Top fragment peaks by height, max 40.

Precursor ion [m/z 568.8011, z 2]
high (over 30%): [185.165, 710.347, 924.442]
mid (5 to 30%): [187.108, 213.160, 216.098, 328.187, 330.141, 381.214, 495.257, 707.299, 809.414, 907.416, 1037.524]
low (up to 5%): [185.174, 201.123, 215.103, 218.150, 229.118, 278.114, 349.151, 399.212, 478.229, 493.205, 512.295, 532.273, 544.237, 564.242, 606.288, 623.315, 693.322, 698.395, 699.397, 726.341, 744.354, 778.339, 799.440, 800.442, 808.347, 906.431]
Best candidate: VIDVSQNYAK
Posterior probability: 99%
PTMs: none
Molecular formula: C50H81N13O17
Theoretical neutral mass: 1135.5873 Da
Precursor error: +0.3 ppm
Explained intensity: 88%
Protein match: Cell shape-determining protein MreC (CT0568, Q8KEW4)
Protein positions: 159-168
Neutral mass: 1135.588 Da
Order taken from the database: A9-K10
Identified fragments:
y8: 924.442
a2: 185.165
y6: 710.347
b3: 328.187
y7: 809.414
b2: 213.160
y9: 1037.524
y4: 495.257
y3: 381.214
int. VS: 187.108
y8-NH3: 907.416
int. SQ: 216.098
int. SQN: 330.141
int. ID: 229.118
int. SQNY: 493.205
int. NY: 278.114
int. DV: 215.103
y5-NH3: 606.288
y5: 623.315
y8-H2O: 906.431
y2: 218.150
int. NYA: 349.151
y6-NH3: 693.322
y4-NH3: 478.229
y2-NH3: 201.123

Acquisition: Sample from Chlorobaculum tepidum TLS. Sample conditions: material: whole cell lysate; time: 20 hours post incubation. Digestion enzyme: trypsin. Fragmentation by HCD.